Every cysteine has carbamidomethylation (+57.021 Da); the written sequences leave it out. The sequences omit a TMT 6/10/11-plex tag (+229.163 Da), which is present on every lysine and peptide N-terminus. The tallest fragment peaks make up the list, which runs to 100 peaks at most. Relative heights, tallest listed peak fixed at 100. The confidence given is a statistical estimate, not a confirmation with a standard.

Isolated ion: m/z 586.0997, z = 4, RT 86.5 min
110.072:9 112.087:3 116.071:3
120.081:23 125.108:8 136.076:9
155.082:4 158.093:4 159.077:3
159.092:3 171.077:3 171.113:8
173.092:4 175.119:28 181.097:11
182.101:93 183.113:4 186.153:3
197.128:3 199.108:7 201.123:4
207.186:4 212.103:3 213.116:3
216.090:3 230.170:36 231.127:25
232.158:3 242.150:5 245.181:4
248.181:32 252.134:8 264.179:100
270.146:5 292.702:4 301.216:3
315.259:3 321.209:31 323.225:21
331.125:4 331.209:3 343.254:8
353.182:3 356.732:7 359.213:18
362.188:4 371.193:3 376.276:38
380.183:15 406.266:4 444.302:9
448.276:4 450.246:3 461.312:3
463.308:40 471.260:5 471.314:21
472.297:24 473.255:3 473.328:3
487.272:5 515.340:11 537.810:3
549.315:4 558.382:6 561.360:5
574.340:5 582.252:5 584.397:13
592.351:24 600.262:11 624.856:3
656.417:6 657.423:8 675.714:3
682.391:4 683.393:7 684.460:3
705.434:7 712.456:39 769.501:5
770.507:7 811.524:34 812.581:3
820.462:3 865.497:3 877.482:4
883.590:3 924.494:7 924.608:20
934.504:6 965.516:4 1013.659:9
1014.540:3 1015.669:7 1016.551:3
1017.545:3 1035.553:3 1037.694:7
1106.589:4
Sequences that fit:
1. LQLQVLLPTATGGDIESK: almost certain
Formula: C99[13C]8H183N23[15N]2O32
Calculated mass: 2340.3670 Da
Matched intensity: 33%
Bond coverage: 16 of 17
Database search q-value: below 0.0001
Source protein: Metallo-beta-lactamase domain-containing protein (Synpcc7942_0805, Q31Q32)
Organism: Synechococcus elongatus
Order taken from the database: P8-T9
Ions assigned: y1 = 376.276, y2 = 463.308, y2++ = 232.158, y3 = 592.351, y4 = 705.434, y5 = 820.462, y6 = 877.482, y7 = 934.504, y8 = 1035.553, y9 = 1106.589, b1 = 343.254, b2 = 471.314, b3 = 584.397, b4 = 712.456, b5 = 811.524, b6 = 924.608, b7 = 1037.694, y3-H2O = 574.340, y8-H2O = 1017.545, a1 = 315.259, a4 = 684.460, int(PTA-H2O) = 252.134, int(PTA) = 270.146, int(TGGD) = 331.125, int(PTAT) = 371.193, cleaved tag = 230.170

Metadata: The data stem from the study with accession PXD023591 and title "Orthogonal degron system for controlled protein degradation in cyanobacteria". The specimen is from Synechococcus elongatus PCC 7942 = FACHB-805. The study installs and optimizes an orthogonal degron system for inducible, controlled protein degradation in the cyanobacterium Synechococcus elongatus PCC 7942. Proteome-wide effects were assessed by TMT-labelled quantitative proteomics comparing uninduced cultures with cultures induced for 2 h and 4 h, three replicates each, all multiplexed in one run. The sample: strain: PCC 7942; method: TMT labelling, nanoLC-MS/MS Q Exactive HF-X, HCD DDA; mixed conditions: uninduced, 2 h induced, 4 h induced degron system (3 replicates each). Protein cleavage by trypsin.